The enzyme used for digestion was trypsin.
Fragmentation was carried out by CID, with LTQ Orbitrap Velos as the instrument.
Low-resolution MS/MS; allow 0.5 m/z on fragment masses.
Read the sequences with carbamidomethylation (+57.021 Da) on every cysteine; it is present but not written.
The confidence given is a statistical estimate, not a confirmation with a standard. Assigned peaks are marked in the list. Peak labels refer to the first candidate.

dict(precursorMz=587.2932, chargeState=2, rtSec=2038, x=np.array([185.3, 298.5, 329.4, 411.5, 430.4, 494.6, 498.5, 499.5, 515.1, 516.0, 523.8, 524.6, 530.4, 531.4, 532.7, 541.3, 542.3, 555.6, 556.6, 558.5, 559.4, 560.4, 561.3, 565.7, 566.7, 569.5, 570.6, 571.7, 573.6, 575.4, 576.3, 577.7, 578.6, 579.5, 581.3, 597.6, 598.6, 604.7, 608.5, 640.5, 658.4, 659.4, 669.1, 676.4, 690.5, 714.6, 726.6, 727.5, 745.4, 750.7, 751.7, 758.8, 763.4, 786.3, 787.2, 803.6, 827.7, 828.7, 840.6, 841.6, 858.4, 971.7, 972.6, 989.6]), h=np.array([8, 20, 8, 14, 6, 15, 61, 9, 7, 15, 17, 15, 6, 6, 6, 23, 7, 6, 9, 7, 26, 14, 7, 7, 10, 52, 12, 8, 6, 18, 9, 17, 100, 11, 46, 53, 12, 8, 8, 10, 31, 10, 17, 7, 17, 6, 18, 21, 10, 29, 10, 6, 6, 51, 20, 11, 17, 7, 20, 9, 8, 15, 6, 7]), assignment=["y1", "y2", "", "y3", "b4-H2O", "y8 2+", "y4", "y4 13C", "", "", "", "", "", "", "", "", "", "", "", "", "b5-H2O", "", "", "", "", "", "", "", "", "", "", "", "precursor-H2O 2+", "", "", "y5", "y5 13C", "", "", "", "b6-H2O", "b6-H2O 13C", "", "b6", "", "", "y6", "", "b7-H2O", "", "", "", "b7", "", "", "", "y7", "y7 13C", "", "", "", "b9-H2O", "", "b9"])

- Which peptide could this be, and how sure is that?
  #1 EGCTEVSLLR[Label:13C(6)15N(4)] (99%)

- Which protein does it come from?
  Heterogeneous nuclear ribonucleoprotein U-like protein 2 (HNRNPUL2, Q1KMD3), residues 306 to 315.